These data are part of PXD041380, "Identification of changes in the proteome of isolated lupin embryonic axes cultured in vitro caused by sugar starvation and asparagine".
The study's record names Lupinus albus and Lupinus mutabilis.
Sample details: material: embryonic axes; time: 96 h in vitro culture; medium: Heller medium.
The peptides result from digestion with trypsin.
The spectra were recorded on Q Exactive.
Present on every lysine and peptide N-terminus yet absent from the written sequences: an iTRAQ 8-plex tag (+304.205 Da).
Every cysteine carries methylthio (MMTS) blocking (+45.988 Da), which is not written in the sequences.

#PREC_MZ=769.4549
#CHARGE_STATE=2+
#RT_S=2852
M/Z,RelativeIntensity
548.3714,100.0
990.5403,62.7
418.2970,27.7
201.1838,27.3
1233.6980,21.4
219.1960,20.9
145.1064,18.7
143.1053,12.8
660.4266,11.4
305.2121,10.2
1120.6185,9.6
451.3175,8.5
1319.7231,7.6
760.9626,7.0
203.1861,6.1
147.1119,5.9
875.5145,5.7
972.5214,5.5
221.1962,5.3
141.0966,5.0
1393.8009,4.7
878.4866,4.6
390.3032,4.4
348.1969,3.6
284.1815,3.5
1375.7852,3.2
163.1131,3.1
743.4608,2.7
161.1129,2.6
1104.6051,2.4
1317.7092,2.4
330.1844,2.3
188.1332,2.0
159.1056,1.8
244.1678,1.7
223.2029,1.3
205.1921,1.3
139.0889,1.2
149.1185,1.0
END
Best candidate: IEITNDPK
Reliability: 95%
Runners-up: nothing close
Mods: only the fixed ones
Elemental formula: C54[13C]14H116N16[15N]2O21
Mass error: -1.3 ppm
Matched intensity: 59%
Backbone bonds with an ion: 5 of 7
Observed mass: 1536.895 Da
Order taken from the database: E2-I3, T4-N5
Peak annotations:
| m/z | ion |
|---|---|
| 548.3714 | y2 |
| 990.5403 | b6 |
| 418.2970 | b1 |
| 660.4266 | b3 |
| 305.2121 | cleaved tag |
| 1120.6185 | y7 |
| 451.3175 | y1 |
| 875.5145 | b5 |
| 972.5214 | b6-H2O |
| 878.4866 | y5 |
| 390.3032 | a1 |
| 743.4608 | b4-H2O |